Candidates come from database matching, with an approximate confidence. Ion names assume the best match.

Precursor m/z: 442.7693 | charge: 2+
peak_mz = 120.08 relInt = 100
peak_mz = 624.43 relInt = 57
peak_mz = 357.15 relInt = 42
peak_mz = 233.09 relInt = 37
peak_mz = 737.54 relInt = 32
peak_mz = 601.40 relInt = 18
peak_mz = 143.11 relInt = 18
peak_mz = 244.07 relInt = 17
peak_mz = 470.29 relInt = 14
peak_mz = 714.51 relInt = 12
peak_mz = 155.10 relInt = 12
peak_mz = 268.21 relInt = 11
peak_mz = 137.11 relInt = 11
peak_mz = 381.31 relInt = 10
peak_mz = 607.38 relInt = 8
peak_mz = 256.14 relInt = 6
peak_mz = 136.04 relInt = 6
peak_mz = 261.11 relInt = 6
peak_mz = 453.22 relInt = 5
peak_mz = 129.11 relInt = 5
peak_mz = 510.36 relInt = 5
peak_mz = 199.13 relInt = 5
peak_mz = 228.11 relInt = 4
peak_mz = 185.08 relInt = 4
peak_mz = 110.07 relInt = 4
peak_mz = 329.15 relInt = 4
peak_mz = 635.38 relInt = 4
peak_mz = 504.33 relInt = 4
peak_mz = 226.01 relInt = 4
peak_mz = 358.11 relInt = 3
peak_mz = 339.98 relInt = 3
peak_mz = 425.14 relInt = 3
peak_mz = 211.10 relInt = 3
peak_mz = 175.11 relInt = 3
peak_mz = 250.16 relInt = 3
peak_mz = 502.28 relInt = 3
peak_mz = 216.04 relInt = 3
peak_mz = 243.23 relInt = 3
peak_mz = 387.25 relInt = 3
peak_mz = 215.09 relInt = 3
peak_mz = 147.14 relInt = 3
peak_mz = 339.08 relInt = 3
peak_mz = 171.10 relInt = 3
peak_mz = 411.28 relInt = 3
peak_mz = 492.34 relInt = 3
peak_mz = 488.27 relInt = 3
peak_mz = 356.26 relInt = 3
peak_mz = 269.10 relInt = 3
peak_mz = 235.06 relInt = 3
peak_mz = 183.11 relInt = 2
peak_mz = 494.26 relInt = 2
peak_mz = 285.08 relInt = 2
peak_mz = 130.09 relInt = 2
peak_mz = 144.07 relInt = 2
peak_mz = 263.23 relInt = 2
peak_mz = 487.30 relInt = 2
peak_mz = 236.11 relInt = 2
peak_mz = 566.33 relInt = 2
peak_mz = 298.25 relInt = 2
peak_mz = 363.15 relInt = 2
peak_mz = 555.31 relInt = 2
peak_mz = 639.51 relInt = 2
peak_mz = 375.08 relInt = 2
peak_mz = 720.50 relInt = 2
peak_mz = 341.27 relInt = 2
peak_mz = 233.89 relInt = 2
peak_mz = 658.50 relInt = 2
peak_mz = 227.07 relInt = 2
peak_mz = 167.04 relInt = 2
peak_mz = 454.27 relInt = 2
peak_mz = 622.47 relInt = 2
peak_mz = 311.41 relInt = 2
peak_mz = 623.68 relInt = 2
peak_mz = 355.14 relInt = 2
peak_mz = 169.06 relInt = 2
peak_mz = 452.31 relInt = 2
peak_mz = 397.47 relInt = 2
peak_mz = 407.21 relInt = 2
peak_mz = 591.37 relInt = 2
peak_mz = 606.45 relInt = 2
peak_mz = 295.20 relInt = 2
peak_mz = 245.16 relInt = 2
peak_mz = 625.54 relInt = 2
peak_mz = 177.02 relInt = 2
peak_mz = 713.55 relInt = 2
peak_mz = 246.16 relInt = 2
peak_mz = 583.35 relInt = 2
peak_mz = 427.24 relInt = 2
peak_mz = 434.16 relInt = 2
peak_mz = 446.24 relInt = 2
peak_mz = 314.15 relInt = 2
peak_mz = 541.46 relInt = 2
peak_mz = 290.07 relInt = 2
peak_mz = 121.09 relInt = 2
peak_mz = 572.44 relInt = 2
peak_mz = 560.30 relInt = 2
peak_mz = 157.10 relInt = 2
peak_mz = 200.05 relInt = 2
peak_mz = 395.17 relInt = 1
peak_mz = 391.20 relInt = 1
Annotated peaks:
- 155.10: y1 +K(+8)
- 268.21: y2 +I
- 381.31: y3 +L
- 510.36: y4 +E
- 624.43: y5 +N
- 737.54: y6 +L
- 261.11: b2 +FL
- 504.33: b4 +NE
- 137.11: y1-H2O
- 492.34: y4-H2O
- 607.38: y5-NH3
- 720.50: y6-NH3
- 243.23: b2-H2O
- 357.15: b3-H2O
- 487.30: b4-NH3
- 233.09: a2
- 625.54: y5 M+1
Leading candidate: FLNELIK(+8)
Estimated probability: 0.50
Next best: FLNELLK(+8) - 0.50

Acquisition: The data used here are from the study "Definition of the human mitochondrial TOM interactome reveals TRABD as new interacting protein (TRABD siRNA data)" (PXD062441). Taxon: Homo sapiens. Recorded for this sample: strain: HEK293 Flp-In T-REx; material: whole cell lysate; medium: SILAC DMEM high glucose with 10% dialyzed FBS; time: 72 h after siRNA transfection; silac mix: TRABD siRNA versus non-targeting siRNA. Proteins were cut into peptides with trypsin. Acquisition: HCD on Orbitrap Ascend. Fragment tolerance: 0.5 m/z.